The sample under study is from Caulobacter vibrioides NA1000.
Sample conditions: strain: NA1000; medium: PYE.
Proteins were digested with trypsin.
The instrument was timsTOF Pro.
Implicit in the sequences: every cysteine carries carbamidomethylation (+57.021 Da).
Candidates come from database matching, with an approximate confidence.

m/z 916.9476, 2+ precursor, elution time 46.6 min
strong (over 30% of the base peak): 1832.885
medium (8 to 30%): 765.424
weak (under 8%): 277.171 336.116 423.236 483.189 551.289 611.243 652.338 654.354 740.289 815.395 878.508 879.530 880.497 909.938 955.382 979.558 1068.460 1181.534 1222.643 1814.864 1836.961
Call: FGYDQENTLLTQFTR (confident)
Calculated monoisotopic mass: 1831.8741 Da | Explained intensity: 89% | Backbone bonds with an ion: 9 of 14 | From protein: OAR protein (CCNA_00974, A0A0H3C6X0) | Residues: 493-507 | Organism: Caulobacter vibrioides | Order not fixed by the main ion series: F1-D4, F13-R15
Peaks accounted for: y3 = 423.24, y4 = 551.29, y5 = 652.34, y6 = 765.42, y7 = 878.51, y8 = 979.56, y10 = 1222.64, b4 = 483.19, b5 = 611.24, b6 = 740.29, b8 = 955.38, b9 = 1068.46, b10 = 1181.53, precursor = 1832.89, int. GYD = 336.12